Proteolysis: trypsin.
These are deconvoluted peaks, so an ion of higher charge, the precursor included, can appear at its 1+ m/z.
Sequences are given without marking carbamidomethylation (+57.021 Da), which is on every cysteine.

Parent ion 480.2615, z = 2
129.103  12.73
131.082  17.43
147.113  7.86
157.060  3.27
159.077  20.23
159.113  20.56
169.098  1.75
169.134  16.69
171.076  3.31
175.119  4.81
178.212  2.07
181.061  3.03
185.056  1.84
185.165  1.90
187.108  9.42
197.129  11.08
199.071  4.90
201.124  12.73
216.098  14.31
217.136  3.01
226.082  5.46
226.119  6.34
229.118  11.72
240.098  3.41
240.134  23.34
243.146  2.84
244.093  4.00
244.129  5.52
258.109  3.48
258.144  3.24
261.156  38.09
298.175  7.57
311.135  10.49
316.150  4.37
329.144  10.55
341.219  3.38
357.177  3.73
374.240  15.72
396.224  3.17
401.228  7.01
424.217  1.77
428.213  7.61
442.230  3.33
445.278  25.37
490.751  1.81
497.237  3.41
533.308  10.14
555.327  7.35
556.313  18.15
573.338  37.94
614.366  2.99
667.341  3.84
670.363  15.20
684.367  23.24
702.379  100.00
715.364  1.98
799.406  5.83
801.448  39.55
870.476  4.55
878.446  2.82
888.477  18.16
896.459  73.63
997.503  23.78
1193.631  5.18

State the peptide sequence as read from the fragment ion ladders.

The 2+ precursor at m/z 480.2615 corresponds to a neutral mass of 958.508 Da.

The y series is read from the C-terminus and starts from water plus a proton (19.018):
y1 147.113: +128.095 = K
y2 261.156: +114.043 = N
y3 374.240: +113.084 = L/I
y4 445.278: +71.038 = A
y5 573.338: +128.060 = Q
y6 702.379: +129.041 = E
y7 801.448: +99.069 = V
y8 888.477: +87.029 = S
Last y ion to whole peptide (MH+): 71.04 = A

From the N-terminus, the b series, with one proton (1.007) as its origin:
b2 159.077: +158.070 = a gap, perhaps A + S, or G + T
b3 258.144: +99.067 = V

Spectrum assigned to ASVEQAINK (calc. 958.508 Da). The mass differences alone cannot distinguish L from I.

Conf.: 0.99
Marked peaks: 129.103 y1-H2O; 131.082 a2; 147.113 y1; 159.077 b2; 159.113 int. SV-CO; 169.098 int. SV-H2O; 187.108 int. SV; 201.124 int. VE-CO; 229.118 int. VE; 240.098 int. EQ-H2O; 240.134 b3-H2O; 243.146 y2-H2O; 244.129 y2-NH3; 258.109 int. EQ; 258.144 b3; 261.156 y2; 311.135 int. EQA-H2O; 316.150 int. SVE; 329.144 int. EQA; 357.177 int. VEQ; 374.240 y3; 401.228 y7 2+; 428.213 int. VEQA; 442.230 int. EQAI; 445.278 y4; 497.237 b5-H2O; 556.313 y5-NH3; 573.338 y5; 684.367 y6-H2O; 702.379 y6; 801.448 y7; 870.476 y8-H2O; 888.477 y8